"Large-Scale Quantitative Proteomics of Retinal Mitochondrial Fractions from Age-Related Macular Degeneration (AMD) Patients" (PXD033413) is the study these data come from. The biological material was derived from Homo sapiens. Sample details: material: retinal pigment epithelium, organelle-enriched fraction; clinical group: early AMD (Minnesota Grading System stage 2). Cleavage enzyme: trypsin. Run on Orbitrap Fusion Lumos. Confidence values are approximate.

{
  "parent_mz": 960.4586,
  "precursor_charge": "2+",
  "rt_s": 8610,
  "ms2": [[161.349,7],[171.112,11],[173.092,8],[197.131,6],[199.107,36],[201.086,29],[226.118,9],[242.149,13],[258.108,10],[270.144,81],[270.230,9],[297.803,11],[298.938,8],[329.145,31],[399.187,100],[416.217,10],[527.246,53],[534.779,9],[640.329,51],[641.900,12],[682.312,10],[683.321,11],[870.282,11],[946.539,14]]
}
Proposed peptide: [Formyl]-AVAEQLFGPQAQAENTAF [low, 40%]; another sequence or form [low, 60%]
Matched peaks:
a2: 171.11
TA internal: 173.09
b2: 199.11
AE internal: 201.09
PQ internal: 226.12
a3: 242.15
EQ internal: 258.11
b3: 270.14
AEQ internal: 329.15
b4: 399.19
b5: 527.25
b6: 640.33